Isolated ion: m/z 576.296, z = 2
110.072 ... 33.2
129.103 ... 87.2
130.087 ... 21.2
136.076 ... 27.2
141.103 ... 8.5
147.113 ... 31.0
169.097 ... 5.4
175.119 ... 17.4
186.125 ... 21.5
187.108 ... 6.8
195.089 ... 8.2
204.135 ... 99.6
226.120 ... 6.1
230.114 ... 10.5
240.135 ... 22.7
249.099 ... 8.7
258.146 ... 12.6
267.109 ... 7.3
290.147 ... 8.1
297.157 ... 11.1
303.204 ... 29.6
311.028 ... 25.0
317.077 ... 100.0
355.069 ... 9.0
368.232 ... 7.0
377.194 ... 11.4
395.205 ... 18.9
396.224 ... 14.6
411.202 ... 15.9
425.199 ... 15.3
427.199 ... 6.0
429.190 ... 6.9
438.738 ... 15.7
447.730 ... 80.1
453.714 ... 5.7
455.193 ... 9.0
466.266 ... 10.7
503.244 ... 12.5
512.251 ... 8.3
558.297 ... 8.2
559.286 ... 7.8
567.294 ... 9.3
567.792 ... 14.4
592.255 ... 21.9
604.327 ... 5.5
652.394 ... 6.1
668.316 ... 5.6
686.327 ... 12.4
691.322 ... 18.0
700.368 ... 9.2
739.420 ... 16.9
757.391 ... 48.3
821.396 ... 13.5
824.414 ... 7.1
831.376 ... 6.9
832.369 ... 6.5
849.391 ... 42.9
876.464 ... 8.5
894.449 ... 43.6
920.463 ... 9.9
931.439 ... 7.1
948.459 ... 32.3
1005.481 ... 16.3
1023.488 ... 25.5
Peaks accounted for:
  147.113 y1
  204.135 y2
  303.204 y3
  466.266 y4
  700.368 y6
  757.391 y7
  894.449 y8
  447.730 y8²⁺
  1023.488 y9
  512.251 y9²⁺
  258.146 b2
  395.205 b3
  686.327 b6
  849.391 b7
  425.199 b7²⁺
  948.459 b8
  1005.481 b9
  503.244 b9²⁺
  129.103 y1-H2O
  130.087 y1-NH3
  186.125 y2-H2O
  187.108 y2-NH3
  240.135 b2-H2O
  377.194 b3-H2O
  668.316 b6-H2O
  831.376 b7-H2O
  832.369 b7-NH3
  931.439 b8-NH3
  821.396 a7
  920.463 a8
  567.294 precursor-H2O²⁺
  195.089 int(HG)
  249.099 int(EH-H2O)
  267.109 int(EH)
  429.190 int(HGSF)
  455.193 int(GSFY)
  110.072 immonium H
  136.076 immonium Y
Top candidate: KEHGSFYVGK 99%
Modifications: none; Monoisotopic mass: 1150.5771 Da; Intensity explained: 70%; Backbone bonds with an ion: 8 of 9; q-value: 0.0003; From protein: Large ribosomal subunit protein eL33 (RpL35A, Q9VNB9); Position in protein: 81-90; Species: Drosophila melanogaster; Neutral mass: 1150.577 Da

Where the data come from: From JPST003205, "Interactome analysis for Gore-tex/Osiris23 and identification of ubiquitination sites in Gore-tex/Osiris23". Sample species: Drosophila melanogaster. Sample details: strain: Schneider 2 (S2) cells; material: cultured cells; medium: Sf-900II serum-free medium. Enzyme: trypsin.